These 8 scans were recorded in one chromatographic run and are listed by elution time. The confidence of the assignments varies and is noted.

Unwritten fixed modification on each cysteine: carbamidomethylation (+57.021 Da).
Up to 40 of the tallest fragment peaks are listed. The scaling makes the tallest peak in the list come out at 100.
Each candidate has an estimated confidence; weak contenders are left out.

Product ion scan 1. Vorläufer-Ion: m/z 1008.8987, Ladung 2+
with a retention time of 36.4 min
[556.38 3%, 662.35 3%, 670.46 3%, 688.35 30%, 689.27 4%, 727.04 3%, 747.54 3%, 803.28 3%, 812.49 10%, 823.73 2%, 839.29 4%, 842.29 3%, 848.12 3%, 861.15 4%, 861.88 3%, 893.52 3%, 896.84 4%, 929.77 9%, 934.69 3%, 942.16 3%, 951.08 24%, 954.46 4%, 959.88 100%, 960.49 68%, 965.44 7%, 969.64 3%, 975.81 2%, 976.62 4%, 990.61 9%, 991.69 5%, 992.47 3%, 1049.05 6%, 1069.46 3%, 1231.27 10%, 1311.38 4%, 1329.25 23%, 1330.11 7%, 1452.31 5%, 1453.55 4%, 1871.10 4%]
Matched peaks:
* 959.88 = precursor-98^2
* 688.35 = y6
* 1329.25 = b12
* 812.49 = y15-98^2
* 1231.27 = b12-98
* 965.44 = b10-98
* 1330.11 = b12 13C
* 954.46 = y8
* 1311.38 = b12-18
* 689.27 = y6 13C
* 896.84 = y16^2
* 848.12 = y16-98^2
* 670.46 = y6-18
* 727.04 = y12^2
* 1069.46 = y9
Likeliest peptide: (-17.03)-QIAGPDSES(+79.97)DHEPPSEMK (moderate); alternatively (-17.03)-QIAGPDS(+79.97)ESDHEPPSEMK (very low)
The doubt is over which residue is modified.

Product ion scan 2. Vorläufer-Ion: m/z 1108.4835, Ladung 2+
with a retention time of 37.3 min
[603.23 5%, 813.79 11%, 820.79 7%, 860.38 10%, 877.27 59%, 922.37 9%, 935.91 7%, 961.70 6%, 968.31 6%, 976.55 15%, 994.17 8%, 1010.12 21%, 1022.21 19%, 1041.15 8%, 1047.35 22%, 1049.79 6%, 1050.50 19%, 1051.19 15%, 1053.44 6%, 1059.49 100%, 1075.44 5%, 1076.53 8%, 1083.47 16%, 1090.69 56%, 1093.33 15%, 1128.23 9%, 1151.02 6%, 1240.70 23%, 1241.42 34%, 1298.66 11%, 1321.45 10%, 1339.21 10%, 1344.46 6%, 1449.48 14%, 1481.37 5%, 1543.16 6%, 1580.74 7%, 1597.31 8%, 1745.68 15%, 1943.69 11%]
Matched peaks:
* 1059.49 = precursor-98^2
* 877.27 = y9
* 1241.42 = b12-98
* 1047.35 = y11
* 1022.21 = b9-18
* 1745.68 = y17
* 976.55 = y10
* 1449.48 = y15
* 1298.66 = b13-98
* 1339.21 = b12
* 1321.45 = b12-18
* 860.38 = y9-17
* 1597.31 = b15
* 1344.46 = y14-18
Likeliest peptide: LLEDS(+79.97)ESGEEAVGSNGSSLQK (low); alternatively LLEDSES(+79.97)GEEAVGSNGSSLQK (very low)
The doubt is over which residue is modified.

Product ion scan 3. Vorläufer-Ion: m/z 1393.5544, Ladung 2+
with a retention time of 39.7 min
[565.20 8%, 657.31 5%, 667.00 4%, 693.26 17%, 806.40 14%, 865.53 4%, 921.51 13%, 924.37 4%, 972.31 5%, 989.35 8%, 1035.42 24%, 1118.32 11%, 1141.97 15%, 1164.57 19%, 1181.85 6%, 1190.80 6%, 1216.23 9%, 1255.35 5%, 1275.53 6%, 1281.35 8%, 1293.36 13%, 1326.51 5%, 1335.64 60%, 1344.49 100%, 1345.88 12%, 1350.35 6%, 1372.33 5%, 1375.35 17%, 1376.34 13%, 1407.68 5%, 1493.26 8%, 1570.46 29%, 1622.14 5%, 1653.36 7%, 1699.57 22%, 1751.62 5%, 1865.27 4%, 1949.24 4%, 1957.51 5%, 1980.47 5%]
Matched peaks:
* 1344.49 = precursor-98^2
* 1570.46 = y13
* 1035.42 = y9
* 1699.57 = y14
* 1164.57 = y10
* 693.26 = y6
* 1141.97 = y20-98^2
* 806.40 = y7
* 921.51 = y8
* 1293.36 = y11
* 1118.32 = b10-98
* 1216.23 = b10
* 1493.26 = b12
* 989.35 = b9-98
* 1281.35 = b11-98
* 565.20 = y5
* 1653.36 = b14-98
* 1190.80 = y20^2
* 1181.85 = y20-18^2
* 1275.53 = y11-18
* 1255.35 = y21^2
* 1980.47 = b16
* 1407.68 = y12
* 1751.62 = b14
Likeliest peptide: YLEAANS(+79.97)EEEYNEENDIQSESSR (very high)
Mods: phosphorylation on S7
Formula: C110H165N30O53P
Precursor error: +2.4 ppm
Explained intensity: 69%
Order taken from the database: Y1-L2, A4-E9, S19-R23

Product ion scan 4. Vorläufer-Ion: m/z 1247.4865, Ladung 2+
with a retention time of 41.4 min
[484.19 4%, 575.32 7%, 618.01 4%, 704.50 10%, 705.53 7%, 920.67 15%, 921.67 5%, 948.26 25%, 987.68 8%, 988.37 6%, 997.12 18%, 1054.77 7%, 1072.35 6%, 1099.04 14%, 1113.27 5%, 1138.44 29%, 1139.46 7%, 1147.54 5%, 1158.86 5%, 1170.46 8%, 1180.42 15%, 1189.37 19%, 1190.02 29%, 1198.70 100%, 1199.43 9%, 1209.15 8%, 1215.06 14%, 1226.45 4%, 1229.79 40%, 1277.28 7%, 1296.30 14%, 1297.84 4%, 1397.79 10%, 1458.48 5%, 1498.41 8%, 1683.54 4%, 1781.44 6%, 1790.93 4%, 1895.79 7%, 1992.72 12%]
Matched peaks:
* 1198.70 = precursor-98^2
* 1138.44 = y10
* 948.26 = y18-98^2 or y17^2
* 997.12 = y18^2
* 1180.42 = b11-18
* 920.67 = y8
* 1296.30 = y12
* 1992.72 = y18
* 704.50 = y6
* 1397.79 = y13
* 1170.46 = a11
* 1054.77 = y19^2
* 1895.79 = y17
* 1139.46 = y10 13C
* 921.67 = y8 13C
* 1147.54 = y21^2
* 1790.93 = b17
* 484.19 = b5-18
Likeliest peptide: SLGEDPDS(+79.97)DTTGTSMSESEELAR (high)
Mods: phosphorylation on S8
Formula: C94H153N26O49PS
Precursor error: -6.2 ppm
Explained intensity: 57%
Order taken from the database: S1-L2, G3-E4, D7-T10, G12-T13, S14-M15, S16-E17, S18-R23

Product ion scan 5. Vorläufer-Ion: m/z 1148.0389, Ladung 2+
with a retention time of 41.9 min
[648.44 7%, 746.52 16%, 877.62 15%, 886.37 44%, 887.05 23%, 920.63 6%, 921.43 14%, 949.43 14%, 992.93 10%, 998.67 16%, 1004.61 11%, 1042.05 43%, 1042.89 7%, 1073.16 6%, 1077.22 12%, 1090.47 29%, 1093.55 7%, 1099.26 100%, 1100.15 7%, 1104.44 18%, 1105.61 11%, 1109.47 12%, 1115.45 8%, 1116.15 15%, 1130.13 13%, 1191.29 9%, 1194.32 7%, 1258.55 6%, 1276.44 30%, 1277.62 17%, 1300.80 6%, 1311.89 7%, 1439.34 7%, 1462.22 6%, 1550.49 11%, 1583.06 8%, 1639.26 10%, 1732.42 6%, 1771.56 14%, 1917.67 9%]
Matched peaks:
* 1099.26 = precursor-98^2
* 886.37 = y18^2
* 1042.05 = y21^2
* 1276.44 = y13
* 1104.44 = y11
* 1277.62 = y13 13C
* 998.67 = y20^2
* 746.52 = y7
* 921.43 = b10-98
* 949.43 = y20-98^2
* 1771.56 = y18
* 1105.61 = y11 13C
* 1550.49 = b17-98
* 992.93 = y21-98^2
* 1917.67 = b20-17
* 1191.29 = b12
* 1093.55 = b12-98
* 1194.32 = b13-98
* 1258.55 = y13-18
Likeliest peptide: VISGS(+79.97)PPDSVGDTGAEVTANVSR (high)
Mods: phosphorylation on S5
Formula: C91H152N27O40P
Precursor error: +8.9 ppm
Explained intensity: 64%
Order taken from the database: V1-I2, G4-S5, P6-V10, G11-D12, T13-E16, V17-R23

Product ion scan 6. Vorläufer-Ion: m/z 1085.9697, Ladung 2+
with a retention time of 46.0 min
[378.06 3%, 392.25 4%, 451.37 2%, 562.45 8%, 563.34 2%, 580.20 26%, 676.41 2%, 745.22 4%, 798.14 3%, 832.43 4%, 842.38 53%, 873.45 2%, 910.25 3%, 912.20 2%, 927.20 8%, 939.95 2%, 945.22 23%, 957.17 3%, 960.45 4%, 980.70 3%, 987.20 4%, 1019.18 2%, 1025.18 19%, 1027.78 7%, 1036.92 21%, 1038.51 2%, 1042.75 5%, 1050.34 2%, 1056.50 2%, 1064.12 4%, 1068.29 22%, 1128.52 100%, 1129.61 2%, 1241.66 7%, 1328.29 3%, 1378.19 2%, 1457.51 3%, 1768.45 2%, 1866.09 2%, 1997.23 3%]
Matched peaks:
* 1128.52 = y11
* 945.22 = b9-98
* 1036.92 = precursor-98^2
* 1025.18 = b9-18
* 1241.66 = y12
* 745.22 = b7-98
* 832.43 = b8-98
* 960.45 = y9
* 1129.61 = y11 13C
* 1050.34 = y19^2
* 912.20 = b8-18
* 676.41 = y6
Likeliest peptide: ACSDS(+79.97)LESIPAGQVASDDLR (moderate); alternatively ACS(+79.97)DSLESIPAGQVASDDLR (very low)
The doubt is over which residue is modified.

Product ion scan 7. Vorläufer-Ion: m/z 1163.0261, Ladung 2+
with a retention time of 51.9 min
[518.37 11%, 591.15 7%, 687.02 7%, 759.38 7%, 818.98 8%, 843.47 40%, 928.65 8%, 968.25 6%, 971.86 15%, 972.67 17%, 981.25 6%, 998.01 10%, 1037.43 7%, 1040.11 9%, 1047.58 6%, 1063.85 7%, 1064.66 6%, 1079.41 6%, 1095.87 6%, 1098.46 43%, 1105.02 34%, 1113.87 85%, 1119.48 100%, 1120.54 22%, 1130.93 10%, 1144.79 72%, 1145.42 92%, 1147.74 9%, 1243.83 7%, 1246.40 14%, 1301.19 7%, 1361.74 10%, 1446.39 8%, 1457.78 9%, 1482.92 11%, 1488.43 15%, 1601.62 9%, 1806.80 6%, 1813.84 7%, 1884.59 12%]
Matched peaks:
* 1145.42 = y11
* 1113.87 = precursor-98^2
* 843.47 = y8
* 1488.43 = y14
* 1246.40 = y12
* 518.37 = y5
* 998.01 = y18^2
* 1601.62 = y15
* 591.15 = b5-18
* 1813.84 = y17
* 981.25 = b9-98
* 1079.41 = b9
Likeliest peptide: GSWT(+79.97)PDLEITSSQPLDGQGEK (moderate); alternatively GS(+79.97)WTPDLEITSSQPLDGQGEK (very low)
The doubt is over which residue is modified.

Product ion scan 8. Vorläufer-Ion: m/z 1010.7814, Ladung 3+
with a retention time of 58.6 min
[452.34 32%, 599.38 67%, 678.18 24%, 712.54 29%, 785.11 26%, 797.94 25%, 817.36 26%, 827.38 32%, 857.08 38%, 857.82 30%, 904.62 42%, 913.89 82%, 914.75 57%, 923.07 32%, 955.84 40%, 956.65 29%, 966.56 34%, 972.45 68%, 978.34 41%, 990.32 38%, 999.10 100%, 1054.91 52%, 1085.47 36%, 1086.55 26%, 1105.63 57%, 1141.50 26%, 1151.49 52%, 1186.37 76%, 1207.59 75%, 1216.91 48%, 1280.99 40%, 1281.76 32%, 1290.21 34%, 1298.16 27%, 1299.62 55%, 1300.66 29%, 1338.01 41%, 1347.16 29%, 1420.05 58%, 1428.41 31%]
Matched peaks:
* 1186.37 = b10 or y9
* 599.38 = y4
* 1105.63 = y18^2
* 1299.62 = y10
* 1054.91 = y17^2
* 1216.91 = b21^2
* 978.34 = precursor-98^3
* 1085.47 = y8
* 1290.21 = b22^2
* 452.34 = y3
* 827.38 = y6
* 923.07 = y15^2 or b16^2
* 1428.41 = b24^2
* 1347.16 = b23^2
* 1300.66 = y10 13C
* 712.54 = y5
* 1298.16 = b23-98^2
* 785.11 = b14^2
* 817.36 = b15-98^2
* 1086.55 = y8 13C
Likeliest peptide: GIST(+79.97)PERTPS(+79.97)PVDAYLTEEDLFNYR (very low); alternatively GIST(+79.97)PERT(+79.97)PSPVDAYLTEEDLFNYR (very low); alternatively GIS(+79.97)TPERTPS(+79.97)PVDAYLTEEDLFNYR (very low); alternatively GIS(+79.97)T(+79.97)PERTPSPVDAYLTEEDLFNYR (very low)
The doubt is over which residue is modified.

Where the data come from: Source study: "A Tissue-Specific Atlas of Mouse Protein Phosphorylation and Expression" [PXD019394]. The sample originates from Mus musculus. Part of a tissue atlas of mouse protein expression and phosphorylation across nine tissues. These runs hold brain protein expression profiled by GeLC-MS, with 12 gel slices, and testis phosphoproteome profiled by SCX fractionation and IMAC enrichment, with 12 fractions each injected twice. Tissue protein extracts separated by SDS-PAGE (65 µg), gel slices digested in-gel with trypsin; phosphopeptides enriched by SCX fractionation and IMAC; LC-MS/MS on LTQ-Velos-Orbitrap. Experimental condition: run type: fraction series; material: testis; extract: phosphopeptides, SCX-IMAC enrichment; fraction: 3. Cleaved with trypsin. The technique used to fragment the peptides was CID. MS2 resolution: low (0.5 m/z tolerance).